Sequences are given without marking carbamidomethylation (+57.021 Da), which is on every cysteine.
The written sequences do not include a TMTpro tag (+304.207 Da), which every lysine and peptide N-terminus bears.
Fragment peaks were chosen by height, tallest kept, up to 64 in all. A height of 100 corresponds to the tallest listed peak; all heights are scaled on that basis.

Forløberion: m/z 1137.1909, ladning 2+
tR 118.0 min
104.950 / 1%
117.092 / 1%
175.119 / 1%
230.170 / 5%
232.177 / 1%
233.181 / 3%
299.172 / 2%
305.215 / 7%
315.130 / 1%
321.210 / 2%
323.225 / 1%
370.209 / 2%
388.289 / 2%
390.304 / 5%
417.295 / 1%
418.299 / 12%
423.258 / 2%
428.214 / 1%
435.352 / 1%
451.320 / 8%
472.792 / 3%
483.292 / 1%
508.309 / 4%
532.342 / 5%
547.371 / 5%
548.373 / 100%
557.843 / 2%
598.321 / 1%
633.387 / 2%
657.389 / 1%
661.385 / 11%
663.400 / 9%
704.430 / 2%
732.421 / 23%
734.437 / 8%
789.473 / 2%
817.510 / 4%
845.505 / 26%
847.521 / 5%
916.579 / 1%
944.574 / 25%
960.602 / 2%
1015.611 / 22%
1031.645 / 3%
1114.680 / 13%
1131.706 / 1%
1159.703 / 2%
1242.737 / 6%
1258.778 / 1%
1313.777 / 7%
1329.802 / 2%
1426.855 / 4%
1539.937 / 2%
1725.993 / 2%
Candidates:
- INEAIVAVQAIIADPK | very strong, 99%
Modified residues: only the fixed ones | Theoretical neutral mass: 2272.3652 Da | Precursor error: +0.9 ppm | Matched intensity: 88% | Backbone bonds with an ion: 15 of 15 | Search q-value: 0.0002 | Protein: RNA transcription, translation and transport factor protein (RTRAF, Q9Y224)
Ion assignments: int AVQ 299.17, intact tag 305.22, int NEA 315.13, int AVQA 370.21, a1 390.30, b1 418.30, int NEAI 428.21, y1 451.32, b2 532.34, y2 548.37, a3 633.39, b3 661.39, y3 663.40, a4 704.43, b4 732.42, y4 734.44, a5 817.51, b5 845.51, y5 847.52, a6 916.58, b6 944.57, y6 960.60, b7 1015.61, y7 1031.65, b8 1114.68, y8 1159.70, b9 1242.74, y9 1258.78, b10 1313.78, y10 1329.80, b11 1426.86, b12 1539.94, b14 1725.99

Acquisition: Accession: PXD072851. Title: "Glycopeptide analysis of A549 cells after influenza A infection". Conditions of this sample: organism: Homo sapiens; influenza A virus; strain: A549; material: cells; fraction: F13. Proteolysis was carried out with trypsin. Fragmentation was done with HCD.